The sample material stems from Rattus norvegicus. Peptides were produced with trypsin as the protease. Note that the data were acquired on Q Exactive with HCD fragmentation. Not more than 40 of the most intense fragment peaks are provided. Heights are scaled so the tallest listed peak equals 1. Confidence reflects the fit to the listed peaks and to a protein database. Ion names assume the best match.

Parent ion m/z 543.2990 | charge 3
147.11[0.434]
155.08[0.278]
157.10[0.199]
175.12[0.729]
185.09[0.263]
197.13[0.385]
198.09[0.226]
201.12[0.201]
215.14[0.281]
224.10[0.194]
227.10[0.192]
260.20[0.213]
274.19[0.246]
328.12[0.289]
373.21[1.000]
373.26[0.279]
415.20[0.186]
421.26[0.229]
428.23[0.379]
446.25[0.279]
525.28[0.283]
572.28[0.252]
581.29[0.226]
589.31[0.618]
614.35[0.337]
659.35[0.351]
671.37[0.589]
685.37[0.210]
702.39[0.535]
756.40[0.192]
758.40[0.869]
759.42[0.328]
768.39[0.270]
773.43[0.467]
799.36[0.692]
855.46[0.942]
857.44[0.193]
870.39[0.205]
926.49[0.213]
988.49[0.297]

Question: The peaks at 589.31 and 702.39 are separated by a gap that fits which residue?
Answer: Gap: 113.08 | Match: leucine or isoleucine (L/I) | Residue mass: 113.08

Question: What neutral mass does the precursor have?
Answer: Taking the proton mass 1.00728 off the m/z and then multiplying by 3 gives 1626.875 Da.

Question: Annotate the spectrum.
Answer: y1 147.11; int(GP) 155.08; int(PS-CO) 157.10; int(PS) 185.09; y2 260.20; y9²⁺ 428.23; b5-NH3 572.28; b5 589.31; y6 614.35; y7 671.37; b6-NH3 685.37; b6 702.39; b7-NH3 756.40; y8 758.40; b7 773.43; y9 855.46; y10 926.49

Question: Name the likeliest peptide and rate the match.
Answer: KFQQGIAPSGPAGELK
Confidence in the match: 99%